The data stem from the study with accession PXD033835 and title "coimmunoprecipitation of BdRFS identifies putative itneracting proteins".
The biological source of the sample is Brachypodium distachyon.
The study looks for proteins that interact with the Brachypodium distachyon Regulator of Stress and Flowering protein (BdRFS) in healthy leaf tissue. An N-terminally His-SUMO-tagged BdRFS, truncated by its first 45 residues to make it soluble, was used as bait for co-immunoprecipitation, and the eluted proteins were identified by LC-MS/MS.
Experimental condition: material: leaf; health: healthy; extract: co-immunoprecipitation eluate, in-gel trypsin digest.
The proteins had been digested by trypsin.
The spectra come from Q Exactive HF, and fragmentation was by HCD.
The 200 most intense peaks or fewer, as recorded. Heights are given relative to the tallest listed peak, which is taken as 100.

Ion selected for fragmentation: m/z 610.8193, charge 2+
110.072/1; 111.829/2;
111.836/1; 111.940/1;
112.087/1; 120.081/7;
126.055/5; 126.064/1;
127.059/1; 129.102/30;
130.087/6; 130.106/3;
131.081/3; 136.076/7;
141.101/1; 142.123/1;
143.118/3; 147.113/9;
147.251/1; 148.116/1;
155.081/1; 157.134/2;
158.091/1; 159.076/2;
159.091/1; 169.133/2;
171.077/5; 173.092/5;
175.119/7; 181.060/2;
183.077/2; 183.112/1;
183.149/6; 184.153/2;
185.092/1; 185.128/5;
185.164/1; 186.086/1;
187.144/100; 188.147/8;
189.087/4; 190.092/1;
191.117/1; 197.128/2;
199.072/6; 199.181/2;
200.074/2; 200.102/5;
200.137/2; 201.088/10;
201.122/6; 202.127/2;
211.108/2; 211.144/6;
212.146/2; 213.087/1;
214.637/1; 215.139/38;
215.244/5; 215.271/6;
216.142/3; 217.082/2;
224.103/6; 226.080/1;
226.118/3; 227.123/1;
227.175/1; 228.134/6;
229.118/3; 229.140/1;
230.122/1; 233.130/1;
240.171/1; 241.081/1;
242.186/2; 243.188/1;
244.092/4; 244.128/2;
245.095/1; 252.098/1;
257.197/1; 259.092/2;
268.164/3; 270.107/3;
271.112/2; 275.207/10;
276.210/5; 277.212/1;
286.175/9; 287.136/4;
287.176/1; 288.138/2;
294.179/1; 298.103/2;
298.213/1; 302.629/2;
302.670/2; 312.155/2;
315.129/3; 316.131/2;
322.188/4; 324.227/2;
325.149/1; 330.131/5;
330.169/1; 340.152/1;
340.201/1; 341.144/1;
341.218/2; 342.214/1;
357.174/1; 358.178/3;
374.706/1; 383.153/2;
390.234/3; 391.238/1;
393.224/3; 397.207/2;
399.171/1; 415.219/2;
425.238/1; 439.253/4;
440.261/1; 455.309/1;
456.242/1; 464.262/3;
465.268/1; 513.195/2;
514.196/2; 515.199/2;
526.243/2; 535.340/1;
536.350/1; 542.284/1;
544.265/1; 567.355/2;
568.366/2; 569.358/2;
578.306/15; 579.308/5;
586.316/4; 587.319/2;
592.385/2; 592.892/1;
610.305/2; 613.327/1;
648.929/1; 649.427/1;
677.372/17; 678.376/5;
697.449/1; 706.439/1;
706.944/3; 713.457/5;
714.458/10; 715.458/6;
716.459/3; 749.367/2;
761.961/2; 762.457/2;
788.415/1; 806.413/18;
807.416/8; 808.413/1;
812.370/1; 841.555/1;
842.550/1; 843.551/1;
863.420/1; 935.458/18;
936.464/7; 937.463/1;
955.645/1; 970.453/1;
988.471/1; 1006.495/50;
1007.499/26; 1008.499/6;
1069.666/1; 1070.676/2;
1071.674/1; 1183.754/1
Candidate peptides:
  TLAEEVNAAFR 99%
Modified residues: none | Calculated mass: 1219.6197 Da | Intensity explained: 55% | Bond coverage: 9 of 10 | Organism: Brachypodium distachyon | Precursor neutral mass: 1219.624 Da | Order taken from the database: T1-L2
Peak labels: 112.09 = R-NH3 immonium, 120.08 = F immonium, 157.13 = internal LA-CO, 158.09 = y1-NH3, 173.09 = internal AE-CO, 175.12 = y1, 183.08 = internal AE-H2O, 185.13 = internal LA, 186.09 = internal NA, 187.14 = a2, 188.15 = a2+i, 197.13 = b2-H2O, 201.09 = internal AE, 201.12 = internal EV-CO, 202.13 = internal EV-CO+i, 211.11 = internal EV-H2O, 215.14 = b2, 216.14 = b2+i, 229.12 = internal EV, 230.12 = internal EV+i, 241.08 = internal EE-H2O, 259.09 = internal EE, 268.16 = b3-H2O, 286.18 = b3, 287.18 = b3+i, 322.19 = y2, 330.13 = internal AEE, 393.22 = y3, 397.21 = b4-H2O, 415.22 = b4, 464.26 = y4, 465.27 = y4+i, 544.27 = b5, 578.31 = y5, 579.31 = y5+i, 677.37 = y6, 678.38 = y6+i, 806.41 = y7, 807.42 = y7+i, 808.41 = y7+2i, 935.46 = y8, 936.46 = y8+i, 937.46 = y8+2i, 1006.50 = y9, 1007.50 = y9+i, 1008.50 = y9+2i